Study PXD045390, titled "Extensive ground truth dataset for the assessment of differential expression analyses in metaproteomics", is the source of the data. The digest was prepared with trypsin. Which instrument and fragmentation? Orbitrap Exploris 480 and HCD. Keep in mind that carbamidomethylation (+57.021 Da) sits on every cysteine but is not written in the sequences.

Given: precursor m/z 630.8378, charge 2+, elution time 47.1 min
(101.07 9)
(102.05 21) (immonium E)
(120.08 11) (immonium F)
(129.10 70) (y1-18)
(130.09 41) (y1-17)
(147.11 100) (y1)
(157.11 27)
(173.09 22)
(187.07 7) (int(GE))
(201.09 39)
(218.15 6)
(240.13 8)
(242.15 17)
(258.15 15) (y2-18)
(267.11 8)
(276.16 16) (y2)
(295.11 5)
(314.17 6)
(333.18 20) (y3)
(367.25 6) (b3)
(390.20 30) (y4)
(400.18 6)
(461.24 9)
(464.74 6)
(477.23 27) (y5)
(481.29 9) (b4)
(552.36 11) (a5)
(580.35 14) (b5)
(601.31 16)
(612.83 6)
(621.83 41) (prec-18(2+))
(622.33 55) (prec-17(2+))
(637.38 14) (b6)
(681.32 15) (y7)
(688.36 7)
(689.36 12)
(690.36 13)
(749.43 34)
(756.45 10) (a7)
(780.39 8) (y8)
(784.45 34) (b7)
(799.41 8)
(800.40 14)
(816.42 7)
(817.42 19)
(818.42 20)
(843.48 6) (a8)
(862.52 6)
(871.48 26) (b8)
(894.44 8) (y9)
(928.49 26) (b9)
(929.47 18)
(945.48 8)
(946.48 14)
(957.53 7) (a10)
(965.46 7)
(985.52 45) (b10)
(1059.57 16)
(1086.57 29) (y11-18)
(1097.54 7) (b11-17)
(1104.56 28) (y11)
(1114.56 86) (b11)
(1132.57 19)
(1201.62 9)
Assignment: RPLNVGFSGGEK
ID confidence: 99%
Modified residues: none; Chemical formula: C55H89N17O17; Theoretical neutral mass: 1259.6622 Da; Explained intensity: 67%; Bonds covered: 10 of 11; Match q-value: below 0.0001; Observed mass: 1259.661 Da; Order taken from the database: P2-L3
Probable co-eluting peptide: AELQQNLDQAK (2+, m/z 629.33): 201.09 [b2] | 218.15 [y2] | 314.17 [b3] | 461.24 [y4] | 688.36 [y6] | 816.42 [y7]